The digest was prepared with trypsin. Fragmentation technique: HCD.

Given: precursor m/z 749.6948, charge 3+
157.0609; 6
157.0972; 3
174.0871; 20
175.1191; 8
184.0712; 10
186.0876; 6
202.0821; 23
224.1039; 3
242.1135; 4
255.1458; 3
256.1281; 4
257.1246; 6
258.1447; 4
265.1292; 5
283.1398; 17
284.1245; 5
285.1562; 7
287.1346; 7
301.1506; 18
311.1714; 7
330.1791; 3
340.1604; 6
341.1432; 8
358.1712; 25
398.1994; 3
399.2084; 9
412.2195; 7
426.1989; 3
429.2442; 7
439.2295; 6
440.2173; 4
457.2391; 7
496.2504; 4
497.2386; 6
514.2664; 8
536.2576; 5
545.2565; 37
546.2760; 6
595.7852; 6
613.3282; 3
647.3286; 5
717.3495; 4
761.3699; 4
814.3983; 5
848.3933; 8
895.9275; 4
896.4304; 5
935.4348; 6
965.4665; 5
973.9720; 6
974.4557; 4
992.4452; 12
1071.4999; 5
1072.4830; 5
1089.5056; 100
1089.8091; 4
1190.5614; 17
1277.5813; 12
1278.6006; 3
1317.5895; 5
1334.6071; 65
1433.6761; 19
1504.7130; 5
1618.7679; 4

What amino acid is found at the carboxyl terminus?
Arginine (R).

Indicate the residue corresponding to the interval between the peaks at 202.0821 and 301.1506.
The distance between the peaks is 99.0685, which fits the residue mass of valine (V), 99.0684.

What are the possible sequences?
1. NSVGVTANAVGSTPGSSNTFSHR - 99%

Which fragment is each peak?
157.0972 [int(VG)]; 174.0871 [a2]; 175.1191 [y1]; 184.0712 [b2-H2O]; 186.0876 [int(AN)]; 202.0821 [b2]; 224.1039 [int(PGS-H2O)]; 242.1135 [int(PGS)]; 256.1281 [int(TPG)]; 257.1246 [int(ANA)]; 258.1447 [int(GVT)]; 265.1292 [y4-NH3^2+]; 283.1398 [b3-H2O]; 284.1245 [b3-NH3]; 285.1562 [int(NAV)]; 287.1346 [int(TAN)]; 301.1506 [b3]; 330.1791 [a4]; 340.1604 [b4-H2O]; 341.1432 [b4-NH3]; 358.1712 [b4]; 399.2084 [y3]; 429.2442 [a5]; 439.2295 [b5-H2O]; 440.2173 [b5-NH3]; 457.2391 [b5]; 536.2576 [y10-H2O^2+]; 545.2565 [y10^2+]; 546.2760 [y4]; 595.7852 [y11^2+]; 647.3286 [y5]; 717.3495 [y14^2+]; 761.3699 [y6]; 814.3983 [b9]; 848.3933 [y7]; 895.9275 [y18^2+]; 896.4304 [b10-NH3]; 935.4348 [y8]; 965.4665 [y20-NH3^2+]; 973.9720 [y20^2+]; 974.4557 [y9-H2O]; 992.4452 [y9]; 1071.4999 [y10-H2O]; 1072.4830 [y10-NH3]; 1089.5056 [y10]; 1190.5614 [y11]; 1277.5813 [y12]; 1317.5895 [y13-NH3]; 1334.6071 [y13]; 1433.6761 [y14]; 1504.7130 [y15]; 1618.7679 [y16]

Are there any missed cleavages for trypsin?
No, none.